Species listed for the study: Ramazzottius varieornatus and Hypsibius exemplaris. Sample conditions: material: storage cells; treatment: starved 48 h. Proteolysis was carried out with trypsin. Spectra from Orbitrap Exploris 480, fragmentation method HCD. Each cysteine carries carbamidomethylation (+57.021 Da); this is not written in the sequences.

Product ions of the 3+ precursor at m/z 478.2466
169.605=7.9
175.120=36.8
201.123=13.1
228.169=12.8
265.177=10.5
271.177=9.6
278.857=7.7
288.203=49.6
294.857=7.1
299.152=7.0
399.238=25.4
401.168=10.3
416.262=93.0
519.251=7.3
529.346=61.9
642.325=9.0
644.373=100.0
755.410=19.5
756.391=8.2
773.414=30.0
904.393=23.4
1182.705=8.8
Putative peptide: VKDESTEDLQLR (confident)
Elemental formula: C59H101N17O24
Calculated mass: 1431.7205 Da
Precursor error: -1.8 ppm
Share of listed intensity explained: 86%
Bond coverage: 7 of 11
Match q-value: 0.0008
From protein: Trifunctional enzyme subunit alpha, mitochondrial (BV898_14898, A0A9X6NJ75)
Position in protein: 671-682
Taxon: Hypsibius exemplaris
Order not shown by the fragments: V1-K2, D3-T6
Explained peaks:
175.120 y1
228.169 b2
265.177 y4^2
271.177 y2-17
288.203 y2
399.238 y3-17
416.262 y3
529.346 y4
644.373 y5
755.410 y6-18
756.391 y6-17
773.414 y6
904.393 b8